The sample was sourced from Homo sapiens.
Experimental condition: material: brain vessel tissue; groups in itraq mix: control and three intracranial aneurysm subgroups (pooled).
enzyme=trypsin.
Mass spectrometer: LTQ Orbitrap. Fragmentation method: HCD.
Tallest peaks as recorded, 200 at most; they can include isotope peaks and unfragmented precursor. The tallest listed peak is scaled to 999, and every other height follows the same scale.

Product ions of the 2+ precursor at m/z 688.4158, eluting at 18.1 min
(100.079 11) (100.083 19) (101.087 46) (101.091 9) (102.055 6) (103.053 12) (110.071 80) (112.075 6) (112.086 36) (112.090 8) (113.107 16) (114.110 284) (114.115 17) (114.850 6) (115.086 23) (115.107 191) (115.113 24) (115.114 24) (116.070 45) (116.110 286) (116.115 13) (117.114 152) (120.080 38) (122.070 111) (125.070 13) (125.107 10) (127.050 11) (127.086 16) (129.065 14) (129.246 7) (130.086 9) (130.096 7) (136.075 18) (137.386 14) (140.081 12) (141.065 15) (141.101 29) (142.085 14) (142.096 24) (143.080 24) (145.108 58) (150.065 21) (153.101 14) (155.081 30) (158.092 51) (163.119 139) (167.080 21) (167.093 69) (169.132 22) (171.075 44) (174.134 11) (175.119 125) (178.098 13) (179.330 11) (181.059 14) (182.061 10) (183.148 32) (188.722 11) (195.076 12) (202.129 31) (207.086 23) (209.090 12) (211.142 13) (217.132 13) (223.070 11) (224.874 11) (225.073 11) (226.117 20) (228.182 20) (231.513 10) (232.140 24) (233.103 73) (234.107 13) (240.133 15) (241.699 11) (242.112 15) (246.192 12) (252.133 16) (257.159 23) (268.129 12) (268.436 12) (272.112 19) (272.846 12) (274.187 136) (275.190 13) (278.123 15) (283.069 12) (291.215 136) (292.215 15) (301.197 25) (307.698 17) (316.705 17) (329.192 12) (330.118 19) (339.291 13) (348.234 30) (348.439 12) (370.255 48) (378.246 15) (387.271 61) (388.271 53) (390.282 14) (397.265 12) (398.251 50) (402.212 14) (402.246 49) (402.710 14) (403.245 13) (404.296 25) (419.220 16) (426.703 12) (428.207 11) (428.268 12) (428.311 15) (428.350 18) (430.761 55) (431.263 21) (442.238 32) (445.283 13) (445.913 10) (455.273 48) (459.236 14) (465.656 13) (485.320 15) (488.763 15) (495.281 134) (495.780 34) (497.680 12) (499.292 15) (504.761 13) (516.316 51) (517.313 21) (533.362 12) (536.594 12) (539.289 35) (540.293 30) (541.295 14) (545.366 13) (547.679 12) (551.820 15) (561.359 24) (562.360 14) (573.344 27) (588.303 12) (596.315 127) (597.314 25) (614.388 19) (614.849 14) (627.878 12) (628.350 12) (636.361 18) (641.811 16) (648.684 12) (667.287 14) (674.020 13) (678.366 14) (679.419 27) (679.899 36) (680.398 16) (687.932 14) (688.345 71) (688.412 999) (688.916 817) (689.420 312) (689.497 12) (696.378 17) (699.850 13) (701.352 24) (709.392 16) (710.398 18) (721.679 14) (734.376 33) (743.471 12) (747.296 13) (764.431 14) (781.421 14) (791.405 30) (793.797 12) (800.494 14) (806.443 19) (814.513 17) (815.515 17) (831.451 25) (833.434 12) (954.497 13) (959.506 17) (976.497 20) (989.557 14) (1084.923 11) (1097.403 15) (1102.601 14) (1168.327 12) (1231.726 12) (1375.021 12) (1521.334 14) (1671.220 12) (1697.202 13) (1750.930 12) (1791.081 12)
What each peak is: 175.119 y1+ +R, 274.187 y2+ +V, 387.271 y3+ +I, 516.316 y4+ +E, 831.451 y7+ +SVE, 959.506 y8+ +Q, 545.366 b2+ +[+144.1021]-K[+144.1021]Q, 430.761 b5++ +SVE, 989.557 b6+ +E, 495.281 b6++, 551.820 b7++ +I, 158.092 y1-NH3+, 257.159 y2-NH3+, 499.292 y4-NH3+, 614.388 b3-H2O+, 679.419 precursor-H2O++, 679.899 precursor-NH3++, 688.412 precursor++, 102.055 imm. E, 112.086 imm. R-NH3, 145.108 tag ion, 114.110 reporter, 114.115 reporter, 115.107 reporter, 115.113 reporter, 115.114 reporter, 116.110 reporter, 116.115 reporter, 117.114 reporter, 275.190 y2+ iso1, 431.263 b5++ iso1, 495.780 b6++ iso1, 680.398 precursor-NH3++ iso1, 688.916 precursor++ iso1, 689.420 precursor++ iso2
Candidate sequences:
1) [+144.1021]-K[+144.1021]QSVEEIVR, confident
Chemical formula: C54[13C]6H106N16[15N]2O18 | Theoretical neutral mass: 1374.8074 Da | Error: +7.0 ppm | Bonds covered: 6 of 8 | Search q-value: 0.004 | Protein's organism: Homo sapiens | Measured neutral mass: 1374.817 Da